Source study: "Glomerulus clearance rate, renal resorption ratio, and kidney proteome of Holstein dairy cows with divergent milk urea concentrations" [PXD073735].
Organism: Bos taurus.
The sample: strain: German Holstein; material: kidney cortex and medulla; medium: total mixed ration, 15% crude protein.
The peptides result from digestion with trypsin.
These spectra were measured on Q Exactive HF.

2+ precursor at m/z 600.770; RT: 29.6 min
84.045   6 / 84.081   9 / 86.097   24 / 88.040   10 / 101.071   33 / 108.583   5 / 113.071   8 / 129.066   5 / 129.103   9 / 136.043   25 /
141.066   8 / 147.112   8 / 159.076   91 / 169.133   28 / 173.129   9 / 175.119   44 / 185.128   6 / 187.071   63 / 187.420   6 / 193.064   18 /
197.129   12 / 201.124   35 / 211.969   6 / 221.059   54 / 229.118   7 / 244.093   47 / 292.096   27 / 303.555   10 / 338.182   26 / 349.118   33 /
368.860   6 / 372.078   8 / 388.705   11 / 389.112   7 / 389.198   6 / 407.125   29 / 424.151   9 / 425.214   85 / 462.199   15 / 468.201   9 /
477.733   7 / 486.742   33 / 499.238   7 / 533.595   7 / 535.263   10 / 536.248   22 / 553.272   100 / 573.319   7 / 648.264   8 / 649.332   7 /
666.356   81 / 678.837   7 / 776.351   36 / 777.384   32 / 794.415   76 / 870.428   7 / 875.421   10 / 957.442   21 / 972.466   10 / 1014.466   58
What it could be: {"DAGM[Dioxidation]QLQSYR": 0.90}
PTMs: dioxidation on M4
Formula: C48H77N15O19S
Bond coverage: 8 of 9
Protein match: Aspartate aminotransferase, mitochondrial (GOT2, P12344)
Position in protein: 171-180
Organism: Bos taurus
Neutral mass: 1199.525 Da
Stretches of unproven order: D1-A2
Fragment annotation: 84.045 -> Imm-Q-NH3, 86.097 -> Imm-L/I, 88.040 -> a1, 101.071 -> Imm-Q, 129.066 -> int. AG, 159.076 -> a2, 175.119 -> y1, 187.071 -> b2, 193.064 -> int. GM[Dioxidation]-CO, 221.059 -> int. GM[Dioxidation], 244.093 -> b3, 292.096 -> int. M[Dioxidation]Q, 338.182 -> y2, 349.118 -> int. GM[Dioxidation]Q, 388.705 -> y6-H2O²⁺, 389.112 -> b4-H2O, 389.198 -> y6-NH3²⁺, 407.125 -> b4, 425.214 -> y3, 462.199 -> int. GM[Dioxidation]QL, 535.263 -> y4-H2O, 536.248 -> y4-NH3, 553.272 -> y4, 648.264 -> b6, 649.332 -> y5-NH3, 666.356 -> y5, 777.384 -> y6-NH3, 794.415 -> y6, 957.442 -> y7, 1014.466 -> y8